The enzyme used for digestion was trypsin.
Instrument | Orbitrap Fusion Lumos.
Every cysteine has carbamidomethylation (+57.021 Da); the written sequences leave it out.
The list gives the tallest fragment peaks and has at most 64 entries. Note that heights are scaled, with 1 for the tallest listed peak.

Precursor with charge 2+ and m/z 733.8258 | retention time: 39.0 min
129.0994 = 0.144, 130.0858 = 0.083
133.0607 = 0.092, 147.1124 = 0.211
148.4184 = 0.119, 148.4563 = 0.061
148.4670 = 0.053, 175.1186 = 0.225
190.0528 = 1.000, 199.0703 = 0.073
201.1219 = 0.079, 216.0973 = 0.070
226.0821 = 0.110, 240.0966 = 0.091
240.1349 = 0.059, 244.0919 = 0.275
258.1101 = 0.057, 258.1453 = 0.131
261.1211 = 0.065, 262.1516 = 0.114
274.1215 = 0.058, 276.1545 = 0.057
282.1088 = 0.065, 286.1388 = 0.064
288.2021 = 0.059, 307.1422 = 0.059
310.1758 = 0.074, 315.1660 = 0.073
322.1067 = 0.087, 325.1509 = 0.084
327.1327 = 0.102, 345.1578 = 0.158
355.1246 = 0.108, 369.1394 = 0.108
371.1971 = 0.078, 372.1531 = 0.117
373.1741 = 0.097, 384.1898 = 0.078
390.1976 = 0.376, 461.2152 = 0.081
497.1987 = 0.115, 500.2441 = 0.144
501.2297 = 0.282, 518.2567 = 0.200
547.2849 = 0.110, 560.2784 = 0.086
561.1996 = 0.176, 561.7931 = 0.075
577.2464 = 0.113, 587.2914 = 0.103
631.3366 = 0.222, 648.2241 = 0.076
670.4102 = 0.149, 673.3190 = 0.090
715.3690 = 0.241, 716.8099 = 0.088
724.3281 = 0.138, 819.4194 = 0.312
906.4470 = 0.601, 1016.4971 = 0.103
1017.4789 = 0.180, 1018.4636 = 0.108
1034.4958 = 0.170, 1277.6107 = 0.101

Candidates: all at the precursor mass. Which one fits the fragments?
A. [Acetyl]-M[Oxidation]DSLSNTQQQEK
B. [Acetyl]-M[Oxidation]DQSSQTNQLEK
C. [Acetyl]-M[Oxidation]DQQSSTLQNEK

C, which is [Acetyl]-M[Oxidation]DQQSSTLQNEK. Number of matched b and y ions: 4 for A, 6 for B and 12 for C.

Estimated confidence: confident, 99%
Assigned peaks: 130.0858: y1-NH3, 147.1124: y1, 190.0528: b1, 216.0973: int. QS, 244.0919: int. DQ, 258.1453: y2-H2O, 276.1545: y2, 369.1394: b3-CH4SO, 372.1531: int. DQQ, 373.1741: y3-NH3, 390.1976: y3, 497.1987: b4-CH4SO, 500.2441: y4-H2O, 501.2297: y4-NH3, 518.2567: y4, 561.1996: b4, 631.3366: y5, 648.2241: b5, 715.3690: y6-NH3, 819.4194: y7, 906.4470: y8, 1016.4971: y9-H2O, 1017.4789: y9-NH3, 1034.4958: y9, 1277.6107: y11